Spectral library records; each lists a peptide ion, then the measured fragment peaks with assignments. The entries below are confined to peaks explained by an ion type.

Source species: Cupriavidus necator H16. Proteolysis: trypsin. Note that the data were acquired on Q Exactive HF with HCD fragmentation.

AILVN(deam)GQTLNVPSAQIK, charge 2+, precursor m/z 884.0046
129.102	3	y1-H2O
147.113	5	y1
157.134	22	a2
185.129	44	b2
185.165	9	internal-LV-CO
213.160	5	internal-LV
227.175	2	internal-IL
260.197	5	y2
298.213	63	b3
301.114	5	internal-N(deam)GQ
327.202	2	internal-LNV
328.186	7	internal-LVN(deam)
355.198	3	internal-VPSA
369.286	5	a4
370.246	2	y3-H2O
371.228	2	y3-NH3
384.188	9	internal-PSAQ
388.255	4	y3
397.281	9	b4
400.183	3	internal-VN(deam)GQ
402.161	2	internal-N(deam)GQT
428.250	2	internal-TLNV
459.292	4	y4
497.272	7	internal-PSAQI
512.310	2	b5
546.325	4	y5
625.366	3	y6-H2O
626.353	2	y6-NH3
643.378	100	y6
697.392	2	b7
726.895	2	y14-NH3++
735.405	5	y14++
742.446	17	y7
780.425	3	b8-H2O
798.439	2	b8
856.489	25	y8
969.573	15	y9
1025.564	2	b10
1070.621	22	y10
1107.613	2	b11-NH3
1124.632	5	b11
1181.662	3	y11-NH3
1198.681	5	y11
1255.702	16	y12
1352.718	3	y13-H2O
1353.711	7	y13-NH3
1370.729	42	y13
1452.780	2	y14-NH3
1469.796	11	y14
1582.888	3	y15
Conf.: 99%

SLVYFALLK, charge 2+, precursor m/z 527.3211
84.081	4	imm. K-NH3
86.097	79	imm. L/I
120.081	18	imm. F
129.102	8	y1-H2O
130.086	3	y1-NH3
136.076	9	imm. Y
147.113	10	y1
157.134	3	internal-AL-CO
173.129	100	a2
183.113	2	b2-H2O
185.129	2	internal-AL
185.165	4	internal-LV-CO
199.181	4	internal-LL-CO
201.124	50	b2
213.160	3	internal-LV
219.113	2	internal-FA
227.175	3	internal-LL
235.144	8	internal-VY-CO
260.197	9	y2
263.139	3	internal-VY
283.143	2	internal-YF-CO
298.213	2	internal-ALL
300.191	6	b3
311.139	3	internal-YF
332.197	6	internal-FAL
373.281	6	y3
382.176	11	internal-YFA
410.207	4	internal-VYF
444.318	7	y4
445.282	2	internal-FALL
481.245	6	internal-VYFA
495.261	7	internal-YFAL
591.387	14	y5
754.450	28	y6
853.520	19	y7
Conf.: 99%

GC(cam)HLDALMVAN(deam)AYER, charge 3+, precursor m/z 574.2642
136.076	14	imm. Y
143.118	9	internal-VA-CO
158.092	3	y1-NH3
159.077	4	internal-DA-CO
171.113	7	internal-VA
175.119	20	y1
187.072	6	internal-DA
201.124	4	internal-LD-CO
203.121	9	internal-MV-CO
217.138	1	internal-LM-CO
229.119	2	internal-LD
231.116	4	internal-MV
235.108	1	internal-AY
245.131	1	internal-LM
258.109	1	internal-AN(deam)A
287.135	4	y2-NH3
293.113	2	internal-YE
304.161	4	y2
327.149	2	y5++
355.118	4	b3
362.669	4	y6++
366.178	1	internal-HLD
384.182	3	b7++
437.215	2	internal-HLDA
449.700	3	b8++
467.225	16	y3
468.203	4	b4
538.262	50	y4
583.229	8	b5
635.280	1	y5-H2O
636.262	10	b6-H2O
653.289	86	y5
706.318	3	y6-H2O
707.295	5	y6-NH3
724.326	100	y6
739.354	9	a7
749.342	3	b7-H2O
767.351	67	b7
823.394	29	y7
870.395	5	a8
898.391	50	b8
954.436	6	y8
997.461	6	b9
Conf.: 99%

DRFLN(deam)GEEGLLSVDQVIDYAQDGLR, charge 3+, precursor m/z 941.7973
200.140	2	internal-QV-CO
201.123	4	internal-LS
215.103	2	internal-VD
228.134	2	internal-QV
229.118	3	internal-LN(deam)
244.093	15	internal-DQ
272.136	2	b2
288.203	2	y2
302.099	2	internal-N(deam)GE
302.134	6	internal-SVD
343.161	11	internal-VDQ
345.224	25	y3
415.218	4	internal-LSVD
430.193	6	internal-SVDQ
456.246	2	internal-DQVI
460.252	10	y4
510.225	7	b9++
532.288	14	b4
566.767	7	b10++
571.281	3	y5-NH3
588.310	17	y5
623.309	5	b11++
647.315	18	b5
657.820	9	b12-H2O++
659.348	27	y6
666.825	6	b12++
704.337	2	b6
707.354	4	b13-H2O++
773.874	3	b14++
805.383	2	y7-NH3
822.411	36	y7
828.898	3	b15-H2O++
833.379	8	b7
837.901	4	b15++
878.426	4	b16-H2O++
887.436	10	b16++
919.423	2	y8-H2O
920.409	2	y8-NH3
937.438	67	y8
962.420	10	b8
1019.442	26	b9
1032.514	3	y9-H2O
1050.522	100	y9
1104.533	6	a10
1114.516	2	b10-H2O
1132.526	44	b10
1149.591	25	y10
1217.618	5	a11
1227.604	2	b11-H2O
1245.612	36	b11
1260.632	8	y11-NH3
1277.649	11	y11
1314.634	16	b12-H2O
1332.644	13	b12
1374.677	2	y12-H2O
1375.659	3	y12-NH3
1392.676	30	y12
1403.722	4	a13
1413.707	2	b13-H2O
1431.711	13	b13
1491.744	6	y13
1546.739	13	b14
1578.776	10	y14
1674.800	7	b15
1691.861	3	y15
1773.866	4	b16
Conf.: 99%

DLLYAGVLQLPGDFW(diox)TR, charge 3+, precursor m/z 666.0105
155.081	3	internal-PG
159.092	3	imm. W
175.119	7	y1
185.165	1	internal-VL-CO
199.181	2	internal-LL-CO
201.124	34	a2
207.113	3	internal-YA-CO
213.160	1	internal-VL
214.155	2	internal-LQ-CO
227.175	2	internal-LL
228.134	4	internal-AGV
229.118	31	b2
235.108	3	internal-YA
242.150	12	internal-LQ
249.160	3	internal-LY-CO
270.108	3	internal-PGD
270.181	3	internal-GVL
276.167	2	y2
277.154	2	internal-LY
292.129	3	internal-YAG
341.218	5	internal-VLQ
342.202	14	b3
355.235	2	internal-LQL
383.192	2	internal-LPGD
391.197	4	internal-YAGV
398.240	2	internal-GVLQ
405.212	2	internal-LYAG
454.302	2	internal-VLQL
455.706	36	y7++
477.209	7	y3-NH3
494.233	2	y3
505.262	3	b4
512.247	4	y8++
576.303	3	b5
615.315	2	b6-H2O
633.324	6	b6
641.304	14	y4
704.399	3	a7
732.393	11	b7
756.329	5	y5
813.352	19	y6
845.477	4	b8
893.385	3	y7-NH3
910.405	100	y7
1023.489	13	y8
1134.521	2	y9-NH3
1151.547	6	y9
1264.633	5	y10
Conf.: 90%